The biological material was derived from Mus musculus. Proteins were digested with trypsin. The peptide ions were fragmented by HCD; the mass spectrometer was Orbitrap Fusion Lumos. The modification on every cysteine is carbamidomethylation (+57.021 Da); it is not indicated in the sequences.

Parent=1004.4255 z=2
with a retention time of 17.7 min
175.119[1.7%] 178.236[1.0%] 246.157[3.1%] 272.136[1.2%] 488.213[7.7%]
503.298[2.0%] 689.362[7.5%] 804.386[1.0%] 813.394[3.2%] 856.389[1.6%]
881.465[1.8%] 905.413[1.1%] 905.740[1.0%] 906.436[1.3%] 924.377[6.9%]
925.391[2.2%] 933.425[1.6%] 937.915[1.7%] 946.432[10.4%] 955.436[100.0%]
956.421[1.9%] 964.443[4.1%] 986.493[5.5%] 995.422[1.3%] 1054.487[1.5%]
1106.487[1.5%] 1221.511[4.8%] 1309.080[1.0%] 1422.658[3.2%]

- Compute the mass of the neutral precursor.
  The value is 2006.836 Da, the product of (m/z − 1.00728) and 2.

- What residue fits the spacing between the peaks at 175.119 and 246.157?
  The residue mass of alanine (A) is 71.037, which matches the gap of 71.038.

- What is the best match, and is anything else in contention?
  RDTDAYSDLS(ph)DGEKEAR
Match confidence: 0.98

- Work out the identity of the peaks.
  955.436 parent-98^2, 488.213 b4, 689.362 y6, 924.377 b8, 986.493 y9-98, 1221.511 b11-98, 1422.658 y13-98, 246.157 y2, 503.298 y4, 175.119 y1, 1106.487 b10-98, 995.422 parent-18^2, 272.136 b2, 804.386 y7

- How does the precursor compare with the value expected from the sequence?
  The theoretical value, m/z 1004.4182, yields a relative error of +7.3 ppm.

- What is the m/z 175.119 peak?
  m/z 175.119 is due to y1, that is, the last residue (R), charge 1+.

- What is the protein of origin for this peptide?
  Protein FAM131B (Fam131b, Q3TY60), residues 108 to 124.